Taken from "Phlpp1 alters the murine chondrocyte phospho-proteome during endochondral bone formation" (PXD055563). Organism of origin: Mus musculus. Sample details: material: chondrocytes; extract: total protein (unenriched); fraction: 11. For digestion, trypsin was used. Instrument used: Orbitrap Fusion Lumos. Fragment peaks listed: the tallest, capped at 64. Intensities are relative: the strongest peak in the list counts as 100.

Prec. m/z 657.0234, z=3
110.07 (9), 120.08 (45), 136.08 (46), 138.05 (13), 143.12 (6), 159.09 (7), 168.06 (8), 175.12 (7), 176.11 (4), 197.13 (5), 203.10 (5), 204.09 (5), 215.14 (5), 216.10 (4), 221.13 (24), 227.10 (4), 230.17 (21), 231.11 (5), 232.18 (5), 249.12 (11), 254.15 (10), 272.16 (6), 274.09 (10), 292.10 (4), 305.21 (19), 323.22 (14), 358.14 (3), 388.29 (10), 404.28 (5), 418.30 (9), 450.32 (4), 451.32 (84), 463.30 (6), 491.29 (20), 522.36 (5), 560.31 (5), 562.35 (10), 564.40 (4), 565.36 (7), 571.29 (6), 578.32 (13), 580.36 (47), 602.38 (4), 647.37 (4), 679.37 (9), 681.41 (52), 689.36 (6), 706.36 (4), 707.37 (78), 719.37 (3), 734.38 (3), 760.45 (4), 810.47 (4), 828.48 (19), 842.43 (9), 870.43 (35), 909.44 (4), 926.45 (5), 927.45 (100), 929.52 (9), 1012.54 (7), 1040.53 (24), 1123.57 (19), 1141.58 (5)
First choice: (+304.21)-W(+15.99)AEYGLTFTEK(+304.21) - 30%
Measured neutral mass: 1968.048 Da
Explained peaks: {"120.08": "imm(F)", "136.08": "imm(Y)", "159.09": "imm(W)", "197.13": "int LT-18", "215.14": "int LT", "221.13": "int TF-28", "231.11": "int TF-18", "249.12": "int TF", "254.15": "int GLT-18", "272.16": "int GLT", "305.21": "cleaved tag", "451.32": "y1", "560.31": "b2-18", "562.35": "y2-18", "578.32": "b2", "580.36": "y2", "679.37": "a3", "681.41": "y3", "689.36": "b3-18", "707.37": "b3", "810.47": "y4-18", "828.48": "y4", "842.43": "a4", "870.43": "b4", "909.44": "b5-18", "927.45": "b5", "929.52": "y5", "1012.54": "a6", "1040.53": "b6", "1123.57": "b7-18", "1141.58": "b7"}